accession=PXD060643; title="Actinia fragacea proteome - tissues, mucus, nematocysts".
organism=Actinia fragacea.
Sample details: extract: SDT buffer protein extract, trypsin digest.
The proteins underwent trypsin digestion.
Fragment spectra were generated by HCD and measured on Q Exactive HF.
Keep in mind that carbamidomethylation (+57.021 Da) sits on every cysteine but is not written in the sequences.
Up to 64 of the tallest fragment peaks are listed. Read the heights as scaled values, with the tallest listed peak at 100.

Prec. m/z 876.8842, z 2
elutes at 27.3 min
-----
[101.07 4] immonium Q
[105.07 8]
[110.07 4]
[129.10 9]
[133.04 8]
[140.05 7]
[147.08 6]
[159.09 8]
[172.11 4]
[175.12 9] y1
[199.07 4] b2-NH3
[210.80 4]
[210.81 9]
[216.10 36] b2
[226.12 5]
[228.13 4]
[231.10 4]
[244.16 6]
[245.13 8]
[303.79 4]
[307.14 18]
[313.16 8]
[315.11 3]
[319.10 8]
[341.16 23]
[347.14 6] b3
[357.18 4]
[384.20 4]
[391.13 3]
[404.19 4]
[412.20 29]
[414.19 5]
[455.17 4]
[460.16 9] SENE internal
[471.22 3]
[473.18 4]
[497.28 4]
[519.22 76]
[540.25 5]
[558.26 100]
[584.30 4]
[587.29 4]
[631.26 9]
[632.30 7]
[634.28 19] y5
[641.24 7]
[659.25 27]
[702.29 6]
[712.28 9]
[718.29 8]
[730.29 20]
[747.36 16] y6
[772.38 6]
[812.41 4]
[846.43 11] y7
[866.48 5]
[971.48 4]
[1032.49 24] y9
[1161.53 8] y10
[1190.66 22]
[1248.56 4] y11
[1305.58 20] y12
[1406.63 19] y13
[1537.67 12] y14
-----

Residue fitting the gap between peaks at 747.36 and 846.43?
Here the gap is 99.07, a match for valine (V) with its residue mass of 99.07.

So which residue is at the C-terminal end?
Arginine [R].

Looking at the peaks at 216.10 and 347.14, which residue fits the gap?
The spacing comes out at 131.04. That corresponds to methionine (M), residue mass 131.04.

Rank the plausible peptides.
SQMTGSEGEVISENER, 99%